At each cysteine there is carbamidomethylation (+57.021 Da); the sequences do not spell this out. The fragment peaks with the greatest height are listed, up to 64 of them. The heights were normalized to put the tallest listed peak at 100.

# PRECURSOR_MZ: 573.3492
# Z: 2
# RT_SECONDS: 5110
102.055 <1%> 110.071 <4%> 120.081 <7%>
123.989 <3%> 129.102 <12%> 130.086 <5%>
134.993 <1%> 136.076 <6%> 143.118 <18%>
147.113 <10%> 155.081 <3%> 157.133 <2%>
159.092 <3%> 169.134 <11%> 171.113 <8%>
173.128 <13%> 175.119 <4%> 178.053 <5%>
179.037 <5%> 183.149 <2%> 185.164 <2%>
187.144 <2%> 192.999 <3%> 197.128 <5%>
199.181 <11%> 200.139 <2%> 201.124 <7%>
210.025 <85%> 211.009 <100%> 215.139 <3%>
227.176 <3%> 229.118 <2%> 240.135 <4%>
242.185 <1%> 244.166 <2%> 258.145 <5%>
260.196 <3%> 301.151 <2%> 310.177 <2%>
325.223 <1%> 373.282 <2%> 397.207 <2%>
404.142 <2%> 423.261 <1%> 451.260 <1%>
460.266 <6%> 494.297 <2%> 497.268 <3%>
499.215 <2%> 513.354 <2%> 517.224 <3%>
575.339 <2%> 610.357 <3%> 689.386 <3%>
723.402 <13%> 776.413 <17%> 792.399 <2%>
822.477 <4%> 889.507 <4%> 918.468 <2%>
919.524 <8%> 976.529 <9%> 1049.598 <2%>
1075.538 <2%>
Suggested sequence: IIPVTQALYK
Confidence: almost certain
Modified residues: none; Monoisotopic mass: 1144.6856 Da; Error: -1.5 ppm; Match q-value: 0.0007; Observed mass: 1144.684 Da
Fragment ions: {"y(6)+": 723.402, "y(1)-H2O+": 129.102, "a(2)+": 199.181, "y(1)+": 147.113, "y(8)+": 919.524, "y(8)++": 460.266, "imm Y": 136.076, "y(1)-NH3+": 130.086, "y(7)+": 822.477, "b(2)+": 227.176, "y(2)+": 310.177, "y(4)+": 494.297, "y(3)+": 423.261, "y(8)-H2O++": 451.260}

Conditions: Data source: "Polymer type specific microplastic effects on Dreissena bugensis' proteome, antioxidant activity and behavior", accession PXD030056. This one is from Dreissena rostriformis bugensis. Conditions of this sample: material: digestive gland. The digest was prepared with trypsin. Note that the instrument was Q Exactive HF-X.